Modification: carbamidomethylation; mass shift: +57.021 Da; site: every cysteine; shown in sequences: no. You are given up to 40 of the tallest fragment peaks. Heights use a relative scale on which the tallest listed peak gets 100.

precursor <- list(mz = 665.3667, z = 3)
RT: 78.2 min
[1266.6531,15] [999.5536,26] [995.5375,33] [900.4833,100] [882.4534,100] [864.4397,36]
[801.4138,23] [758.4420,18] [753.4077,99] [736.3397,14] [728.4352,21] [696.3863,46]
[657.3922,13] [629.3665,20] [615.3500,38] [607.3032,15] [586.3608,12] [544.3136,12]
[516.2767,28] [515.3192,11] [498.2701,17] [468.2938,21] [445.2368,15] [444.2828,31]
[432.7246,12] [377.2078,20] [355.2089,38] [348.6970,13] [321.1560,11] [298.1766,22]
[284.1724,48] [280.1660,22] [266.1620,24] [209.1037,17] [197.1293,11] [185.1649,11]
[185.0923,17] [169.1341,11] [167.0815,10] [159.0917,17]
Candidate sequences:
1) VPSIFAIGDVIEGPMLAHK: 95%
Formula: C92H148N22O25S; Theoretical neutral mass: 1993.0707 Da; Explained intensity: 79%; Cleavages seen: 12 of 18; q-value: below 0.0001; Measured neutral mass: 1993.078 Da
Fragment assignments: 284.1724 = y(2); 355.2089 = y(3); 468.2938 = y(4); 696.3863 = y(6); 348.6970 = y(6)^2; 753.4077 = y(7); 377.2078 = y(7)^2; 882.4534 = y(8); 995.5375 = y(9); 498.2701 = y(9)^2; 1266.6531 = y(12); 197.1293 = b(2); 544.3136 = b(5); 615.3500 = b(6); 728.4352 = b(7); 900.4833 = b(9); 999.5536 = b(10); 266.1620 = y(2)-H2O; 864.4397 = y(8)-H2O; 432.7246 = y(8)-H2O^2; 169.1341 = a(2); 167.0815 = internal PS-H2O; 185.0923 = internal PS; 209.1037 = internal AH; 280.1660 = internal PSI-H2O; 298.1766 = internal PSI; 629.3665 = internal PSIFAI

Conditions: The protease here was trypsin. Fragmentation mode: HCD.